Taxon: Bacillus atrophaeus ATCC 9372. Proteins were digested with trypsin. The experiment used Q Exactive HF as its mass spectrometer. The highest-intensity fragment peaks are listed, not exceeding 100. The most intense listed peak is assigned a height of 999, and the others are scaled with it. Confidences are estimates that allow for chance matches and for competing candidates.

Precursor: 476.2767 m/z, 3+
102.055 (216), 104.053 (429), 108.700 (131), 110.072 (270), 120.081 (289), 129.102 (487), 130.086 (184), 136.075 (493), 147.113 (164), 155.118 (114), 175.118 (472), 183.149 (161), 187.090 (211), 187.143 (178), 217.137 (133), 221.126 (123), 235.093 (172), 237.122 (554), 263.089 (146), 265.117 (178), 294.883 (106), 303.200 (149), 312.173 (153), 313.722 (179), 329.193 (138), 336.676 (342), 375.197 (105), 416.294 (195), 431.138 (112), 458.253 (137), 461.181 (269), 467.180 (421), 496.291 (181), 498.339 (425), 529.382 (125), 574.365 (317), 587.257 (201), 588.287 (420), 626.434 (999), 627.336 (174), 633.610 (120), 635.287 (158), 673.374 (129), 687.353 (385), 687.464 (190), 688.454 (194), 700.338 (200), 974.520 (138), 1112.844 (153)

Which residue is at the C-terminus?
That is lysine (K).

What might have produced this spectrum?
TFHSNITPILRK (confidence 99%)

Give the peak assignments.
147.113 y1, 416.294 y3, 529.382 y4, 626.434 y5, 313.722 y5^2, 587.257 b5, 700.338 b6, 129.102 y1-18, 130.086 y1-17, 221.126 a2, 110.072 imm H, 120.081 imm F

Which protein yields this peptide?
Activator of protein kinase McsB (BATR1942_19030, A0ABM5M3F7), residues 46 to 57.

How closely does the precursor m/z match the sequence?
With a calculated m/z of 476.2770, the error comes to -0.7 ppm.

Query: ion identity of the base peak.
Peak at m/z 626.434, assigned y5: the last 5 residues (PILRK), charge 1+.

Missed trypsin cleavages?
The count is 1, after R11.